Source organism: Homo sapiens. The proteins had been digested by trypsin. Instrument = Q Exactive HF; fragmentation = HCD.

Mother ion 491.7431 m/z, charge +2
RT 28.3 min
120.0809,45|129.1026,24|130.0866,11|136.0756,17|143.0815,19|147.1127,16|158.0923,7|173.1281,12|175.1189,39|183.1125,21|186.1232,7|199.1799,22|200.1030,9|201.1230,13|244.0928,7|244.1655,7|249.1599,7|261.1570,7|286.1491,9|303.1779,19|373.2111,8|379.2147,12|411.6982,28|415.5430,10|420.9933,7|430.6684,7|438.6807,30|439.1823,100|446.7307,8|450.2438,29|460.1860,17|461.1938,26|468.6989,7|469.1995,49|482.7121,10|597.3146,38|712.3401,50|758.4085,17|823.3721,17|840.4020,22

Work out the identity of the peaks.
immonium F at 120.0809; b2 at 143.0815; y1-NH3 at 158.0923; y1 at 175.1189; y2-NH3 at 286.1491; y2 at 303.1779; y6-H2O^2+ at 411.6982; y3 at 450.2438; y4 at 597.3146; y5 at 712.3401; y6-NH3 at 823.3721; y6 at 840.4020

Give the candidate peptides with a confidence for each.
  AAQDFFQR - high, 99%

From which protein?
AP-2 complex subunit alpha-1 (AP2A1, O95782), residues 871 to 878.

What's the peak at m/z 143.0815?
Assignment for m/z 143.0815: b2, i.e. the first 2 residues (AA), charge 1+.

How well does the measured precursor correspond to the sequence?
Expected m/z 491.7407; deviation +4.9 ppm.